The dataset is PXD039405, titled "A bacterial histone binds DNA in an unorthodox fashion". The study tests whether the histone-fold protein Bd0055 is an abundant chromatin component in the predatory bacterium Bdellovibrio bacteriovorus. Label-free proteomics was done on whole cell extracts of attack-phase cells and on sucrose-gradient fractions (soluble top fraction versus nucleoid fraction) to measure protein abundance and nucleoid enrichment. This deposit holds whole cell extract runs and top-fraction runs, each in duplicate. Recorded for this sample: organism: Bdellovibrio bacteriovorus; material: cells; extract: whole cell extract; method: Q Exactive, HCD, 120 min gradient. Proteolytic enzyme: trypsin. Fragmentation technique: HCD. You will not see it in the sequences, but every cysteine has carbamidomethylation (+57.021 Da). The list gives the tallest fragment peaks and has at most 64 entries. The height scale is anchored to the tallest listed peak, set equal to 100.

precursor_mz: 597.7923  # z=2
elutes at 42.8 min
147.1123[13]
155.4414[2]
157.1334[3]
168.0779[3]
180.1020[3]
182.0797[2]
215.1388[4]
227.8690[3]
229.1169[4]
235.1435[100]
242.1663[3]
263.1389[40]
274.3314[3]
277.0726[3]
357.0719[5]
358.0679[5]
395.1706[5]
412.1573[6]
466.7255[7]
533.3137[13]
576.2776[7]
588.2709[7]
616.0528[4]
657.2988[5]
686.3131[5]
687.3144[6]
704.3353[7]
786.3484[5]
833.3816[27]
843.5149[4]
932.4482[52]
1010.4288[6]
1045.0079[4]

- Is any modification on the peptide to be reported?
  Modifications to report: none.

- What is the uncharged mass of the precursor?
  The calculation (m/z − 1.00728) × 2 returns 1193.570 Da.

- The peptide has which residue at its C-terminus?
  K, lysine.

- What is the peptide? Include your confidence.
  YVVEQHYEK
Certainty: 99%

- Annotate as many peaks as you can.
  - 147.1123: y1
- 576.2776: y4
- 704.3353: y5
- 833.3816: y6
- 932.4482: y7
- 466.7255: y7++
- 263.1389: b2
- 687.3144: y5-NH3
- 235.1435: a2
- 229.1169: internal VE

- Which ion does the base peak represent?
  The signal at m/z 235.1435 is annotated a2: the first 2 residues (YV), charge 1+, minus CO.

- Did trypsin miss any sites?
  It has none.

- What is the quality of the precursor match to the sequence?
  The deviation from the calculated m/z of 597.7931 is -1.4 ppm.

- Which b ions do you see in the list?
  b2.